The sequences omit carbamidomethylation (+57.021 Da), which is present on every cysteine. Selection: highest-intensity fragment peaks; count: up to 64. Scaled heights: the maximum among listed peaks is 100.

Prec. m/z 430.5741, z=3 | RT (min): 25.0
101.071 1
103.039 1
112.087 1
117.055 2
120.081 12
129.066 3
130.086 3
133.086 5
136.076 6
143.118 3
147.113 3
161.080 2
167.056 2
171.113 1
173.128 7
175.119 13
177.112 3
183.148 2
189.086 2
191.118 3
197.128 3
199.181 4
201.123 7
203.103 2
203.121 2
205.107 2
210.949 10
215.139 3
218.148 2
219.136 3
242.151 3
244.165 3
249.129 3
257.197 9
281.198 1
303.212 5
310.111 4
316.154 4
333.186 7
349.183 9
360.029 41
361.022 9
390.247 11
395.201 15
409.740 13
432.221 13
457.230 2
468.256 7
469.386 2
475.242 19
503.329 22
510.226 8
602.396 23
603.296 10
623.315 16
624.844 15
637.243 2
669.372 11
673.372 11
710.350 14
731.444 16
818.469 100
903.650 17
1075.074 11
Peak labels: 175.119 is y1, 303.212 is y2, 390.247 is y3, 503.329 is y4, 602.396 is y5, 731.444 is y6, 818.469 is y7, 409.740 is y7^2+, 129.066 is b2, 101.071 is a2, 112.087 is R-NH3 immonium
Top hit: AGETLSEVLSKR (0.99)
PTMs: none
Cleavages seen: 8 of 11
Protein: LysM domain-containing protein (CHLRE_09g393765v5, A8J094)
Species: Chlamydomonas reinhardtii
Precursor neutral mass: 1288.700 Da

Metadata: The biological material was derived from Chlamydomonas reinhardtii. Conditions of this sample: material: cells, membrane-enriched pellet; treatment: control (UV-B blocked); time: 16 h; medium: High Salt Medium. The protein sample was treated with trypsin for digestion. Instrument used: Q Exactive HF.